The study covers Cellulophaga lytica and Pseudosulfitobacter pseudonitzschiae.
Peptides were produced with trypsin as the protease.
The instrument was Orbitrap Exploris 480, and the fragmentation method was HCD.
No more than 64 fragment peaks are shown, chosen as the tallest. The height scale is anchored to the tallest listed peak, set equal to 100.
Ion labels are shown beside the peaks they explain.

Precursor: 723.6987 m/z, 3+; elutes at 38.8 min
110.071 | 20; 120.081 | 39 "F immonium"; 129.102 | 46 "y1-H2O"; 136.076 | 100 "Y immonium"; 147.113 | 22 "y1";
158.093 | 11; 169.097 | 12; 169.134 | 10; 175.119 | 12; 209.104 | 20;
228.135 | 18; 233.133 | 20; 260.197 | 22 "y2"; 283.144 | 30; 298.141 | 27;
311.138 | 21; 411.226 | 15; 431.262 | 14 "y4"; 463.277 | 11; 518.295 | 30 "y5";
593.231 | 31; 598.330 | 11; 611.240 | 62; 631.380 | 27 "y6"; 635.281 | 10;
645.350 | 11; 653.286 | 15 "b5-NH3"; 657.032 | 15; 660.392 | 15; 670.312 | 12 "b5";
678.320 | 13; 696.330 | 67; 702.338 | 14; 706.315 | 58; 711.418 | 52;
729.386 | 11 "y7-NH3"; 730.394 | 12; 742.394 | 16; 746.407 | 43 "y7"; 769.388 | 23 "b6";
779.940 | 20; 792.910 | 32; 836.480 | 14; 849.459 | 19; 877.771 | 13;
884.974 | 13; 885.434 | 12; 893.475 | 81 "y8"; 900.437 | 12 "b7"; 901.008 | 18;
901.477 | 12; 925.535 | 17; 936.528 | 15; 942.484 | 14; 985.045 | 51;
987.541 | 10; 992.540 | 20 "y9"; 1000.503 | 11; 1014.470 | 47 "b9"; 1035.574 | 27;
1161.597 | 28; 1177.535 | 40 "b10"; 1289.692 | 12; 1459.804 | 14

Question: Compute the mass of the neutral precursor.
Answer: Subtract 1.00728 from the m/z and multiply the result by 3: 2168.074 Da.

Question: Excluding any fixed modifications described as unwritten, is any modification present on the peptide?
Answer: No, nothing to report.

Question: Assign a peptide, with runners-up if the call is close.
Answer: KSQYYVMGGYVFDLSGNLK
Reliability: firm, 99%
Other possibilities: n/a
Further peaks fit a co-eluting peptide: NAGKINLITPAEIVGLKGDDTLTAVEIK [z=4] - b6 598.330, y6 660.392, b7 711.418, y11 1161.597, y12 1289.692, y14 1459.804